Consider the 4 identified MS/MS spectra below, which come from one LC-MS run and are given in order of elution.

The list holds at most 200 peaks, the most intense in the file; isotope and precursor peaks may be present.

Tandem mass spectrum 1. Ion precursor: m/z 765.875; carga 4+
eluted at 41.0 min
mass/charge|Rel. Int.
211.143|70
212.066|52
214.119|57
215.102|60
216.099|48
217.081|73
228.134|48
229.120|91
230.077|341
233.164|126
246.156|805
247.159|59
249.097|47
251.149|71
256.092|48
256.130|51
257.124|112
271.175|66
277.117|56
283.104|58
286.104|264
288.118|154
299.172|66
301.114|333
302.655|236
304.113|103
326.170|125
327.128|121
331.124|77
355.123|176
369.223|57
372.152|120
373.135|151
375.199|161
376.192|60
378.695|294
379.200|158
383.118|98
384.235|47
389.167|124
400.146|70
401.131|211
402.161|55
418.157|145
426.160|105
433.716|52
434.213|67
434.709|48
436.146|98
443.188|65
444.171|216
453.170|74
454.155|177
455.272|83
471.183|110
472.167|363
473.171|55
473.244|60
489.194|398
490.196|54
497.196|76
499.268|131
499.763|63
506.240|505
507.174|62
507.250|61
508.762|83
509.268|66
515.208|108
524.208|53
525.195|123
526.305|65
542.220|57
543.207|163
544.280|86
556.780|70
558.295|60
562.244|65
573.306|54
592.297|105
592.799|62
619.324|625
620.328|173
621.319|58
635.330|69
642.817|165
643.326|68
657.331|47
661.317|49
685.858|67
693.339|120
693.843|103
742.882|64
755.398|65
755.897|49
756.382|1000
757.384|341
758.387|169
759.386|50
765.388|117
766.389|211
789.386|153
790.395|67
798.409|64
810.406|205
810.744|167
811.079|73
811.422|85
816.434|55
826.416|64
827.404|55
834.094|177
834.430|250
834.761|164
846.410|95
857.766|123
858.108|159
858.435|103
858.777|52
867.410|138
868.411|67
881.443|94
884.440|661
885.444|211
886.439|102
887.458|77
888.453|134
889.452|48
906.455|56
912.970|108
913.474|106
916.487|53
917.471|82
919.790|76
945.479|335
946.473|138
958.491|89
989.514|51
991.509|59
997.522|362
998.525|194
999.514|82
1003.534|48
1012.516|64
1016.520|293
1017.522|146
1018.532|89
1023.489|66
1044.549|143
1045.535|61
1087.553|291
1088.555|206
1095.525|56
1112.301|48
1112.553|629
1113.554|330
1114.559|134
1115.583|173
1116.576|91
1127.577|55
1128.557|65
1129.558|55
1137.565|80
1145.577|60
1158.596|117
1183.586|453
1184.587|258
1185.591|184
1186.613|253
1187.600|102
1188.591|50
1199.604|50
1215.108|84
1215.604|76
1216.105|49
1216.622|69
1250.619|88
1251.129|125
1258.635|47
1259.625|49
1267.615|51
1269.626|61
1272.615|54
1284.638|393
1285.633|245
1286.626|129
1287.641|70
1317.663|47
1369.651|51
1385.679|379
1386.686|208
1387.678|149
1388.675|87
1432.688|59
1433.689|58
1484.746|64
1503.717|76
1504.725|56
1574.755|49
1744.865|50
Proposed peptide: STDNAAAGVARPSTFEVTTADLQHLMEAR isolated at M+1
Probability correct: 99%
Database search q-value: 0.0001
Assignments:
214.119 → int. AAA
217.081 → int. TD
228.134 → int. AGV
229.120 → int. EV
230.077 → int. DN
246.156 → y2
247.159 → y2 iso1
251.149 → int. HL
257.124 → int. NAA
277.117 → int. FE
286.104 → b3-H2O
288.118 → int. TAD
299.172 → int. AAGV
301.114 → int. DNA
304.113 → b3
331.124 → int. TDN
372.152 → int. DNAA
375.199 → y3
378.695 → y6 2+
379.200 → y6 2+ iso1
384.235 → int. GVAR
389.167 → int. TTAD
400.146 → b4-H2O
401.131 → b4-NH3
402.161 → int. TDNA
418.157 → b4
433.716 → y7-H2O 2+
434.213 → y7-NH3 2+
471.183 → b5-H2O
472.167 → b5-NH3
473.171 → b5-NH3 iso1
489.194 → b5
490.196 → b5 iso1
499.268 → y8 2+
506.240 → y4
542.220 → b6-H2O
543.207 → b6-NH3
556.780 → y9 2+
592.297 → y10 2+
592.799 → y10 2+ iso1
619.324 → y5
620.328 → y5 iso1
642.817 → y11 2+
661.317 → int. PSTFEV
693.339 → y12 2+
693.843 → y12 2+ iso1
742.882 → y13 2+
756.382 → y6
757.384 → y6 iso1
758.387 → y6 iso2
759.386 → y6 iso3
810.406 → y22 3+
810.744 → y22 3+ iso1
811.079 → y22 3+ iso2
834.094 → y23 3+
834.430 → y23 3+ iso1
834.761 → y23 3+ iso2
857.766 → y24 3+
858.108 → y24 3+ iso1
858.435 → y24 3+ iso2
867.410 → y7-NH3
868.411 → y7-NH3 iso1
881.443 → y25 3+
884.440 → y7
885.444 → y7 iso1
997.522 → y8
998.525 → y8 iso1
1023.489 → y18 2+
1095.525 → y9-NH3
1112.553 → y9
1113.554 → y9 iso1
1114.559 → y9 iso2
1128.557 → y20-NH3 2+
1183.586 → y10
1184.587 → y10 iso1
1185.591 → y10 iso2
1186.613 → y21 2+
1215.108 → y22 2+
1215.604 → y22 2+ iso1
1216.105 → y22 2+ iso2
1250.619 → y23 2+
1251.129 → y23 2+ iso1
1267.615 → y11-NH3
1284.638 → y11
1285.633 → y11 iso1
1286.626 → y11 iso2
1385.679 → y12
1386.686 → y12 iso1
1387.678 → y12 iso2
1388.675 → y12 iso3
1484.746 → y13

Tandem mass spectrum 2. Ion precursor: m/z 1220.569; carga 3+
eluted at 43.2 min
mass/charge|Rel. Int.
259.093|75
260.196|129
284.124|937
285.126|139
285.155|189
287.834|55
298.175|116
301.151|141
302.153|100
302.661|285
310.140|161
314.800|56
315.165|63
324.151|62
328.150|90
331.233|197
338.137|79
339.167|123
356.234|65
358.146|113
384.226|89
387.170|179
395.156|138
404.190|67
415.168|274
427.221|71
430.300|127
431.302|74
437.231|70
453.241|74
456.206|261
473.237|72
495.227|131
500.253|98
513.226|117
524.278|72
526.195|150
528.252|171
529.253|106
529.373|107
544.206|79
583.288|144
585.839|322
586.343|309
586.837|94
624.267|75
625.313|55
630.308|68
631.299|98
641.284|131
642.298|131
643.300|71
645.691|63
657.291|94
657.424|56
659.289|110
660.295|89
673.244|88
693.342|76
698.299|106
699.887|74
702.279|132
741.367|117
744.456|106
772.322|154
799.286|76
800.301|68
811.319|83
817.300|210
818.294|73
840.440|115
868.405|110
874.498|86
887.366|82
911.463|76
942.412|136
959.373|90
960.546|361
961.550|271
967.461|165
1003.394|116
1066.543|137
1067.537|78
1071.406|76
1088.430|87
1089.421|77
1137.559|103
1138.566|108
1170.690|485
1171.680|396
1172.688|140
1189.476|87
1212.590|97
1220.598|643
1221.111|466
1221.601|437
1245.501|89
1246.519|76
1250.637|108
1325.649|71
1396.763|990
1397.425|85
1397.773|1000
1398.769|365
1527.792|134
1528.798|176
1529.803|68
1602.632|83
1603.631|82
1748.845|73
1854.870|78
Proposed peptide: ANPTEQMDDSVGVEEPEGMLMPEPISESQVVALK isolated at M+3
Probability correct: 90%
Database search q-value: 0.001
Assignments:
260.196 → y2
284.124 → int. PEG
285.126 → int. PEG iso1
298.175 → int. PIS
302.153 → int. GML
310.140 → int. PTE-H2O
315.165 → int. SQV
328.150 → int. PTE
331.233 → y3
430.300 → y4
431.302 → y4 iso1
456.206 → int. PTEQ
495.227 → b5-H2O
513.226 → b5
529.373 → y5
585.839 → y11 2+
586.343 → y11 2+ iso1
624.267 → b6-NH3
641.284 → b6
657.424 → y6
659.289 → int. PEGMLM
660.295 → int. PEGMLM iso1
744.456 → y7
772.322 → b7
887.366 → b8
960.546 → y9
961.550 → y9 iso1
1071.406 → b10-H2O
1170.690 → y11
1245.501 → b12
1396.763 → y13
1397.773 → y13 iso1
1398.769 → y13 iso2
1527.792 → y14
1528.798 → y14 iso1
1529.803 → y14 iso2
1602.632 → b15
1603.631 → b15 iso1

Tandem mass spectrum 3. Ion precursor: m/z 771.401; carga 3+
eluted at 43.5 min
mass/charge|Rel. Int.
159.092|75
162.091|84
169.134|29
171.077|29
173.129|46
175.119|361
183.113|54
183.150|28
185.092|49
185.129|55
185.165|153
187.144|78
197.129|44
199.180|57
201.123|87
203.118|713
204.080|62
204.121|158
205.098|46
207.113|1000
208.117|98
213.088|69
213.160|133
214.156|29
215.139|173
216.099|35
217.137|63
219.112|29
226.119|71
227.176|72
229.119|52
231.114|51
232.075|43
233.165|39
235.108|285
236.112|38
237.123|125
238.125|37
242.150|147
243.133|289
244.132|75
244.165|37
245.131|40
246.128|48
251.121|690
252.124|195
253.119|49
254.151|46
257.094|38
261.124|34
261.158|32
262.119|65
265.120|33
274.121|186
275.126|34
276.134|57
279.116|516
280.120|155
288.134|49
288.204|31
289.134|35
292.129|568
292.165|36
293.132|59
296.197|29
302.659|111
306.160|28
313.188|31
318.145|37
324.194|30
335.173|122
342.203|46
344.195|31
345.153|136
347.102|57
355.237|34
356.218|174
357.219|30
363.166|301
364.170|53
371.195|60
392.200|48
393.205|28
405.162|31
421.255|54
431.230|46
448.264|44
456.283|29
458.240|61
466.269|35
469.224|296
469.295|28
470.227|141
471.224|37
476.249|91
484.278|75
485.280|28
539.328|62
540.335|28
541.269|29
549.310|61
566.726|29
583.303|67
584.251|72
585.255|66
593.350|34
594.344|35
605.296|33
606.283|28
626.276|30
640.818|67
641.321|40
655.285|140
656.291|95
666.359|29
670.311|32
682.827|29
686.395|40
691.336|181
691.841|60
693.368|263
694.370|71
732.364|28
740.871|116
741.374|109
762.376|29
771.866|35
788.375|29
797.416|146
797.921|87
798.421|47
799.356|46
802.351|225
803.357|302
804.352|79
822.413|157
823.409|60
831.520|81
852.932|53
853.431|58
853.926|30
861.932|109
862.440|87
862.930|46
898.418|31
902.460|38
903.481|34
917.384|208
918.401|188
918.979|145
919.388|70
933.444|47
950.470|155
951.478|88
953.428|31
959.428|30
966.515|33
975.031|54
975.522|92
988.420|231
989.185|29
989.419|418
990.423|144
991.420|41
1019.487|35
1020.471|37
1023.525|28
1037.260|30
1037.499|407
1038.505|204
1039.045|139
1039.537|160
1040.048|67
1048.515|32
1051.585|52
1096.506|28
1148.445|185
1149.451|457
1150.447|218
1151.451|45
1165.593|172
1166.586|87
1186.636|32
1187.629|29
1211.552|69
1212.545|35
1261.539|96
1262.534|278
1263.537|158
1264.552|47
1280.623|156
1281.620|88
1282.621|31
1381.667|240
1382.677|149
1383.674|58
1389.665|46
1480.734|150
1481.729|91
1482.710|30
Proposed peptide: SFGAILEIVTDKSQEGSQFVR isolated at M+1
Probability correct: 99%
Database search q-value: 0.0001
Assignments:
175.119 → y1
207.113 → a2
208.117 → a2 iso1
235.108 → b2
236.112 → b2 iso1
242.150 → int. GAI
274.121 → b3-H2O
275.126 → b3-H2O iso1
276.134 → int. FGA
292.129 → b3
293.132 → b3 iso1
324.194 → int. EIV-H2O
335.173 → a4
342.203 → int. EIV
344.195 → int. KSQ
345.153 → b4-H2O
355.237 → int. GAIL
356.218 → int. ILE
357.219 → int. ILE iso1
363.166 → b4
364.170 → b4 iso1
421.255 → y3
458.240 → b5-H2O
476.249 → b5
549.310 → y4
583.303 → y10 2+
640.818 → y11 2+
641.321 → y11 2+ iso1
682.827 → y12-NH3 2+
691.336 → y12 2+
691.841 → y12 2+ iso1
693.368 → y6
694.370 → y6 iso1
732.364 → y13-NH3 2+
740.871 → y13 2+
741.374 → y13 2+ iso1
797.416 → y14 2+
797.921 → y14 2+ iso1
798.421 → y14 2+ iso2
822.413 → y7
852.932 → y15-H2O 2+
853.431 → y15-H2O 2+ iso1
853.926 → y15-H2O 2+ iso2
861.932 → y15 2+
862.440 → y15 2+ iso1
933.444 → y8-NH3
950.470 → y8
951.478 → y8 iso1
966.515 → y17-NH3 2+
975.031 → y17 2+
1019.487 → y9-H2O
1020.471 → y9-NH3
1037.499 → y9
1038.505 → y9 iso1
1039.045 → y19 2+
1165.593 → y10
1280.623 → y11
1281.620 → y11 iso1
1282.621 → y11 iso2
1381.667 → y12
1382.677 → y12 iso1
1383.674 → y12 iso2
1480.734 → y13
1481.729 → y13 iso1

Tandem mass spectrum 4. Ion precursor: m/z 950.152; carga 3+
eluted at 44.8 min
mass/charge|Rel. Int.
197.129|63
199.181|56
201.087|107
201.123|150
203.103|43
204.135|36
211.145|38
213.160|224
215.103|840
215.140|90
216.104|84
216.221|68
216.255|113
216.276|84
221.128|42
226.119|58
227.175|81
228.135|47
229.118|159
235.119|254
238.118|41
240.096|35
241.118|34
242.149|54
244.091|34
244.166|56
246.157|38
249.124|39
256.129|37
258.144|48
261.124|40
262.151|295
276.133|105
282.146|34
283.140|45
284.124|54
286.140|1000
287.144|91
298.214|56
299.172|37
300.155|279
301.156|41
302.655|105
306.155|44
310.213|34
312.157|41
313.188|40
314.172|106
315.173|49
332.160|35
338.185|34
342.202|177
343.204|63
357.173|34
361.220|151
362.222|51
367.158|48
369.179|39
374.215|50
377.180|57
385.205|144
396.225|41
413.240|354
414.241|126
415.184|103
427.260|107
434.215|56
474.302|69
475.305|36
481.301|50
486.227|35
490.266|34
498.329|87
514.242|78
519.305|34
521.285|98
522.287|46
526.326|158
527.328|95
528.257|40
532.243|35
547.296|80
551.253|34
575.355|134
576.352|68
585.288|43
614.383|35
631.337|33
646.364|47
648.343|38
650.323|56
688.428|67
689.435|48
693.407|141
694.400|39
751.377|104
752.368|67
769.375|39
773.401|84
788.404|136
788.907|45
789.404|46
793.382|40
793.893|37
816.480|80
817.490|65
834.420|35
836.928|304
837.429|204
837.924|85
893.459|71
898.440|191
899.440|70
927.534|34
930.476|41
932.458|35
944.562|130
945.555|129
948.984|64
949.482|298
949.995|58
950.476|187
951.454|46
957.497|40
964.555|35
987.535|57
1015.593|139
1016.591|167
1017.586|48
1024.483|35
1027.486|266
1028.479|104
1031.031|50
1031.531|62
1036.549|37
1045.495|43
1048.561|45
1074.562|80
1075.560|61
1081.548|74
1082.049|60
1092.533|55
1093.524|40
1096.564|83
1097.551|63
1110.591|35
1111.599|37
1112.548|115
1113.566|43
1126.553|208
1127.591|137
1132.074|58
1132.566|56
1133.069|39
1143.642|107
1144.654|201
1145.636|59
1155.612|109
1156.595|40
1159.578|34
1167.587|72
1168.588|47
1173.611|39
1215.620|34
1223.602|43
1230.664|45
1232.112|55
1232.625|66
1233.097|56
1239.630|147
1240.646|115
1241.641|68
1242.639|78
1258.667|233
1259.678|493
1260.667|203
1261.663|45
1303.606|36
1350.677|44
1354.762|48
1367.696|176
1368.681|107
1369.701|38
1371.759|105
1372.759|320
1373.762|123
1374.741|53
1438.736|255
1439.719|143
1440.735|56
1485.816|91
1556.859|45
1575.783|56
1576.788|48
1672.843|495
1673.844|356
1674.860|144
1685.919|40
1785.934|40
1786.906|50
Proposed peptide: DVAVEATTFQLPHAQLVEFTEFQAR isolated at M+1
Probability correct: 99%
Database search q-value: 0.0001
Assignments:
215.103 → b2
216.104 → b2 iso1
246.157 → y2
258.144 → a3
282.146 → int. AVE-H2O
286.140 → b3
287.144 → b3 iso1
300.155 → int. AVE
301.156 → int. AVE iso1
306.155 → int. PHA
313.188 → int. AQL
342.202 → int. LVE
343.204 → int. LVE iso1
374.215 → y3
377.180 → int. TFQ
385.205 → b4
434.215 → int. PHAQ
490.266 → int. TFQL
514.242 → b5
521.285 → y4
522.287 → y4 iso1
547.296 → int. PHAQL
585.288 → b6
646.364 → int. PHAQLV
650.323 → y5
751.377 → y6
769.375 → b8-H2O
788.404 → y13 2+
788.907 → y13 2+ iso1
789.404 → y13 2+ iso2
836.928 → y14 2+
837.429 → y14 2+ iso1
837.924 → y14 2+ iso2
893.459 → y15 2+
898.440 → y7
899.440 → y7 iso1
957.497 → y16 2+
1027.486 → y8
1031.031 → y17 2+
1031.531 → y17 2+ iso1
1045.495 → b10-NH3
1081.548 → y18 2+
1082.049 → y18 2+ iso1
1126.553 → y9
1132.074 → y19 2+
1132.566 → y19 2+ iso1
1133.069 → y19 2+ iso2
1167.587 → y20 2+
1223.602 → y21-NH3 2+
1232.112 → y21 2+
1239.630 → y10
1350.677 → y11-NH3
1367.696 → y11
1438.736 → y12
1575.783 → y13
1576.788 → y13 iso1
1672.843 → y14
1673.844 → y14 iso1
1674.860 → y14 iso2
1785.934 → y15

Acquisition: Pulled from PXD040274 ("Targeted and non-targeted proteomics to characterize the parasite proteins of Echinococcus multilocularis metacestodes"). The origin of the sample is Echinococcus multilocularis. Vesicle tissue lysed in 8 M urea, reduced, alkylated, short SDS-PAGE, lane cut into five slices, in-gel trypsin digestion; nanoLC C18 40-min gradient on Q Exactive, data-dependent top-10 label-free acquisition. Recorded for this sample: material: metacestode vesicle tissue; method: nanoLC C18, Q Exactive, data-dependent label-free. Cleaved with trypsin. Fragmentation was carried out by HCD.